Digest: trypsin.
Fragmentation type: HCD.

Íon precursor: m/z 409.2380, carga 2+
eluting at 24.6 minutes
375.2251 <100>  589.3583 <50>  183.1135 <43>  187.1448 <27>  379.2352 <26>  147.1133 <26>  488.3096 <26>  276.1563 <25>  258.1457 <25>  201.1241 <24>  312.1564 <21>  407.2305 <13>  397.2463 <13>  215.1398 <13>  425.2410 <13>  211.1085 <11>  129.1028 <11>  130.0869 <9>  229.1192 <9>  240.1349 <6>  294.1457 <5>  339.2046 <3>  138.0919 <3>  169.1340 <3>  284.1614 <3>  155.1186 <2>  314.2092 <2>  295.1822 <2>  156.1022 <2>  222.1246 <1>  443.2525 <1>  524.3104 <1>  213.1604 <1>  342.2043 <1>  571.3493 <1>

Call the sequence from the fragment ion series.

Precursor m/z 409.2380, charge 2+, neutral mass 816.461 Da.

y-ion series, C-terminus onward, starting at 19.018 (water plus a proton):
y1 147.1133: +128.0955 = K
y2 276.1563: +129.0430 = E
y3 375.2251: +99.0688 = V
y4 488.3096: +113.0845 = L/I
y5 589.3583: +101.0487 = T
MH+ minus the last y ion: 228.11 = a gap that fits D + L/I, or E + V, or M + P (order open)

b fragments, read from the N-terminus, starting with one proton (1.007):
b2 229.1192: +228.1119 = a gap that fits D + L/I, or E + V, or M + P (order open)
b4 443.2525: +214.1333 = a gap that fits L/I + T (order open)
Remaining mass between the last b ion and MH+ - H2O: 356.21 = a stretch that the mass alone does not identify

Partial sequence: [gap 228.1119]TLVEK. I and L are not distinguished.

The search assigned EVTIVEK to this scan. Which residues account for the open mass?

EV weighs 228.111, for the gap of 228.1119.
Its calculated mass is 816.459 Da, and the precursor gives 816.461.

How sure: 0.99
Annotation:
129.1028	y1-H2O
130.0869	y1-NH3
147.1133	y1
187.1448	int(TI-CO)
201.1241	a2
211.1085	b2-H2O
213.1604	int(IV)
215.1398	int(TI)
229.1192	b2
258.1457	y2-H2O
276.1563	y2
295.1822	y5++
312.1564	b3-H2O
314.2092	int(VTI)
342.2043	int(IVE)
375.2251	y3
425.2410	b4-H2O
443.2525	b4
488.3096	y4
524.3104	b5-H2O
571.3493	y5-H2O
589.3583	y5